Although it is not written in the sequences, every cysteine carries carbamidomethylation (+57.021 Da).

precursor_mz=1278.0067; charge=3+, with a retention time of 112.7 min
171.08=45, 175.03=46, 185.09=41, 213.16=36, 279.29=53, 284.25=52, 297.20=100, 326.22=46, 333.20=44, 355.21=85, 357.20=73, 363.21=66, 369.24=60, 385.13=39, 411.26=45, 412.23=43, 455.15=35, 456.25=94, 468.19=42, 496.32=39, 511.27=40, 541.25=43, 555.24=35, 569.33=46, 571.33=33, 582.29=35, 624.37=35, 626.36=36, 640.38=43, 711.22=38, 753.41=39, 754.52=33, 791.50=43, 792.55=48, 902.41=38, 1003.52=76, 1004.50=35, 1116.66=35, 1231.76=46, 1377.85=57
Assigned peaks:
mz,ion
1003.52,y9
1231.76,y11
175.03,y1
171.08,a2
791.50,y7
1004.50,y9 M+1
1116.66,y10
555.24,b6
Putative peptide: VVGDLALALVGAGITAEEFAEDPAKYDIPDSVIGFLR
Match confidence: toss-up
Neutral mass: 3830.998 Da

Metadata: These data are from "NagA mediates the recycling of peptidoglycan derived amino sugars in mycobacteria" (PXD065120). The sample is from Mycolicibacterium smegmatis. Sample conditions: material: whole cells; medium: Middlebrook 7H9; time: mid-exponential phase (OD600 0.8); genotype: wild type. The proteins had been digested by trypsin. The spectra were recorded on Orbitrap Fusion. Fragments were measured at unit resolution, so match them within 0.5 m/z.